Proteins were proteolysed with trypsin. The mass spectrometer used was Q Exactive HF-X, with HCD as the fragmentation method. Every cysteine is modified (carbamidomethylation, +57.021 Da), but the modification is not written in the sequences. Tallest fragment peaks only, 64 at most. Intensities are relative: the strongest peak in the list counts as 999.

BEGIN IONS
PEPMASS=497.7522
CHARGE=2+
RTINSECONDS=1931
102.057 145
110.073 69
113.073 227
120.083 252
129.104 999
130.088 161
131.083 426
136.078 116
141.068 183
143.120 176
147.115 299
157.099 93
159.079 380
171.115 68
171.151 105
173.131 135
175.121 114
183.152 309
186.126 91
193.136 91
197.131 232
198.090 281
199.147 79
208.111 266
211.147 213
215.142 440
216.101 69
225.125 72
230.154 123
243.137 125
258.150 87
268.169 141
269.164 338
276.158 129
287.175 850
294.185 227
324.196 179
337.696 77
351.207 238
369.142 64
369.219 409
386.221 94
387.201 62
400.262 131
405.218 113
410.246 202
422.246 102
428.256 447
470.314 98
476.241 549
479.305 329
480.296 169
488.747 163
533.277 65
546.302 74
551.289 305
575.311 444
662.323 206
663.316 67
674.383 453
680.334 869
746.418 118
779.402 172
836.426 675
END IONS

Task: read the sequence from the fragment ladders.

Precursor record: m/z 497.7522 | charge 2+ | neutral mass 993.490 Da.

The y ladder begins at 19.018 (water plus a proton) and is read from the C-terminus:
y1 147.115: +128.097 = K
y2 294.185: +147.070 = F
y3 422.246: +128.061 = Q
y4 551.289: +129.043 = E
y5 680.334: +129.045 = E
y6 779.402: +99.068 = V
y7 836.426: +57.024 = G
Going from the last y ion to the whole peptide (MH+): 158.07 = a gap (could be A + S, or G + T, in either order)

Take a proton (1.007) as the start and read the b series from the N-terminus:
b2 159.079: +158.072 = a gap (could be A + S, or G + T, in either order)
b3 216.101: +57.022 = G

Putting the steps together: <gap 158.072>GVEEQFK. This is not a full sequence.

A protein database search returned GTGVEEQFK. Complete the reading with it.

- GT: calculated 158.069, observed 158.072
The peptide's calculated mass is 993.477 Da.

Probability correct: 99%
Fragment ions:
  102.057 imm. E
  120.083 imm. F
  129.104 y1-H2O
  130.088 y1-NH3
  131.083 a2
  141.068 b2-H2O
  147.115 y1
  159.079 b2
  198.090 b3-H2O
  216.101 b3
  258.150 internal-TGV
  294.185 y2
  405.218 y3-NH3
  422.246 y3
  488.747 prec-H2O²⁺
  533.277 y4-H2O
  551.289 y4
  662.323 y5-H2O
  680.334 y5
  779.402 y6
  836.426 y7